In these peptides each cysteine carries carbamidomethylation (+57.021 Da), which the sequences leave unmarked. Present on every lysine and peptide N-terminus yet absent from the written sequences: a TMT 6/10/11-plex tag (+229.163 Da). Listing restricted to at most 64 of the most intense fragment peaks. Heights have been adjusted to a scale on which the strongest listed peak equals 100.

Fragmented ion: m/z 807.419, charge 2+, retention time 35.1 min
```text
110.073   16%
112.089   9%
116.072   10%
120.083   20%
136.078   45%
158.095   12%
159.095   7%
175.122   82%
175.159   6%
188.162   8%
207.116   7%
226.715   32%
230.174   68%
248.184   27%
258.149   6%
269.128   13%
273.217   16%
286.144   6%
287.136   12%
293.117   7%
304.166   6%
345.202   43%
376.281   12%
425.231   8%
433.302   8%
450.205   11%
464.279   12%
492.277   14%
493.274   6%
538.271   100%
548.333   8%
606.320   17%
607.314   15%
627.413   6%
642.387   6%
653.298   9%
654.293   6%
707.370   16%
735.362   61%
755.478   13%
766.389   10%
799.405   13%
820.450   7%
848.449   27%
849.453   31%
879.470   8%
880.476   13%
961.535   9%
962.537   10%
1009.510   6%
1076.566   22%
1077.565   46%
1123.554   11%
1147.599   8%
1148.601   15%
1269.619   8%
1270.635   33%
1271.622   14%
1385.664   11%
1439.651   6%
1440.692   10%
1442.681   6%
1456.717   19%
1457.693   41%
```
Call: DFNEILDAYER, 0.99
Modified residues: only the fixed ones | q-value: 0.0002 | Order not shown by the fragments: none
Annotation: [(175.122, "y1"), (304.166, "y2"), (538.271, "y4"), (653.298, "y5"), (766.389, "y6"), (879.470, "y7"), (1269.619, "y10"), (345.202, "b1"), (492.277, "b2"), (606.320, "b3"), (735.362, "b4"), (848.449, "b5"), (961.535, "b6"), (1076.566, "b7"), (1147.599, "b8"), (158.095, "y1-17"), (287.136, "y2-17"), (450.205, "y3-17"), (464.279, "a2"), (707.370, "a4"), (820.450, "a5"), (293.117, "internal-YE"), (112.089, "Imm-R-17"), (120.083, "Imm-F"), (136.078, "Imm-Y"), (230.174, "tag ion"), (493.274, "b2 13C"), (654.293, "y5 13C"), (962.537, "b6 13C")]

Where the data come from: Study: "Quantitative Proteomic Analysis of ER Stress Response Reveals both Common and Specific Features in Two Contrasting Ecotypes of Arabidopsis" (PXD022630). Sample origin: Arabidopsis thaliana. The protease here was trypsin. The instrument was Q Exactive, and the fragmentation method was HCD.